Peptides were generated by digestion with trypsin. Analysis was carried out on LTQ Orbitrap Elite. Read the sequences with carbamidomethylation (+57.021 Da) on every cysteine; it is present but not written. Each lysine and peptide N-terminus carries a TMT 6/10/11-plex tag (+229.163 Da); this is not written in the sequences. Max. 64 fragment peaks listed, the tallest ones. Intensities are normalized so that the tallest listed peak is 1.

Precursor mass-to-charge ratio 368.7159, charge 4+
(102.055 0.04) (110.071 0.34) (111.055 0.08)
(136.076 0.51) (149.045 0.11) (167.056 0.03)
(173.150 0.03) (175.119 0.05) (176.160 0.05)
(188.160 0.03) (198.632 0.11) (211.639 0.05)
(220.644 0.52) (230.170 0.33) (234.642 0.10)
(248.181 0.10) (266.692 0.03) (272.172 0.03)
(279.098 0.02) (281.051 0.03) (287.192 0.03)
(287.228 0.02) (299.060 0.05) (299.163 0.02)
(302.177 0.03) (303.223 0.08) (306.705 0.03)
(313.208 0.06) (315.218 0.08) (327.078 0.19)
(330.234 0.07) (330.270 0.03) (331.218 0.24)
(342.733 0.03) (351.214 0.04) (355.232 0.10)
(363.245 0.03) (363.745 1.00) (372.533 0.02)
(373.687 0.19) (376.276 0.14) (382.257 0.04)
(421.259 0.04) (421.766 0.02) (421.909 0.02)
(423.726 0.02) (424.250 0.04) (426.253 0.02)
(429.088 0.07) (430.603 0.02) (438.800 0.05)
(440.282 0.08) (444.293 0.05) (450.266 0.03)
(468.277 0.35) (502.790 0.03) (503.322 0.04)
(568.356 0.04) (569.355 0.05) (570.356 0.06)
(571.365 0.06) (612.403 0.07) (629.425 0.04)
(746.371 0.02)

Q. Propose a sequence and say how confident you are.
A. THYDPPRK - very strong

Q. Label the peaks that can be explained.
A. y4 2+ = 363.745; Y immonium = 136.076; b2 = 468.277; H immonium = 110.071; whole tag = 230.170; b1 = 331.218; b4 2+ = 373.687; y1 = 376.276; b2 2+ = 234.642; y4-NH3 2+ = 355.232; a1 = 303.223; y3 2+ = 315.218; a2 = 440.282; y3-NH3 = 612.403; int PPR = 351.214; y5 2+ = 421.259; y3 = 629.425; b2-H2O = 450.266; y3-NH3 2+ = 306.705; y6 2+ = 502.790; y2 2+ = 266.692; int YD = 279.098; b4 = 746.371

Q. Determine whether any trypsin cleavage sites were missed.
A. Count: 1. Location: after R7.